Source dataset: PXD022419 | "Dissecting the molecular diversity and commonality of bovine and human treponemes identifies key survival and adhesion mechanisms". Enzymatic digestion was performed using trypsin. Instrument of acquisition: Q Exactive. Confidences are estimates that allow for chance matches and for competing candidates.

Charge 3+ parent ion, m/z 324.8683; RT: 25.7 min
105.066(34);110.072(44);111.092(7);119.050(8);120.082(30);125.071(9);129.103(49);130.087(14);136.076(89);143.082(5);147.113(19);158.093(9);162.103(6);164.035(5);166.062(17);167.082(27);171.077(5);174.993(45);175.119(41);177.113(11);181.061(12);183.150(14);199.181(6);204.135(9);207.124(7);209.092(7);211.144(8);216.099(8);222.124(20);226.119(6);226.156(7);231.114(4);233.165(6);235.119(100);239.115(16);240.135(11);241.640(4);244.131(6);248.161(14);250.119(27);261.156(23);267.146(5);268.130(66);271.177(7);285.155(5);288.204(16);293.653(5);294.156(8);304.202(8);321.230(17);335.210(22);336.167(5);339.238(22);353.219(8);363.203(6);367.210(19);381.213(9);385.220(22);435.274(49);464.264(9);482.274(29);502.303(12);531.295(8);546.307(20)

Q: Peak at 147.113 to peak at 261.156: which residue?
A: gap=114.043; residue=asparagine (N); residue mass=114.043

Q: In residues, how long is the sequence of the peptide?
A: It contains 8 residues.

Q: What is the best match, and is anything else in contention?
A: KPIYPLNK
Estimated confidence: confident, 99%
Also possible: none found

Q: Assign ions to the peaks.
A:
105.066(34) b(2)-NH3(2+);110.072(44) ?;111.092(7) ?;119.050(8) ?;120.082(30) ?;125.071(9) ?;129.103(49) y(1)-H2O;130.087(14) y(1)-NH3;136.076(89) immonium Y;143.082(5) ?;147.113(19) y(1);158.093(9) ?;162.103(6) ?;164.035(5) ?;166.062(17) ?;167.082(27) ?;171.077(5) ?;174.993(45) ?;175.119(41) ?;177.113(11) ?;181.061(12) ?;183.150(14) ?;199.181(6) ?;204.135(9) ?;207.124(7) ?;209.092(7) ?;211.144(8) ?;216.099(8) ?;222.124(20) ?;226.119(6) ?;226.156(7) b(2);231.114(4) ?;233.165(6) ?;235.119(100) ?;239.115(16) ?;240.135(11) ?;241.640(4) ?;244.131(6) y(2)-NH3;248.161(14) ?;250.119(27) ?;261.156(23) y(2);267.146(5) ?;268.130(66) ?;271.177(7) ?;285.155(5) ?;288.204(16) ?;293.653(5) ?;294.156(8) ?;304.202(8) ?;321.230(17) b(3)-H2O;335.210(22) ?;336.167(5) ?;339.238(22) b(3);353.219(8) ?;363.203(6) ?;367.210(19) ?;381.213(9) ?;385.220(22) ?;435.274(49) ?;464.264(9) ?;482.274(29) ?;502.303(12) b(4);531.295(8) ?;546.307(20) ?

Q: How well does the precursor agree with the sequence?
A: We calculate m/z 324.8674, so the error is +2.7 ppm.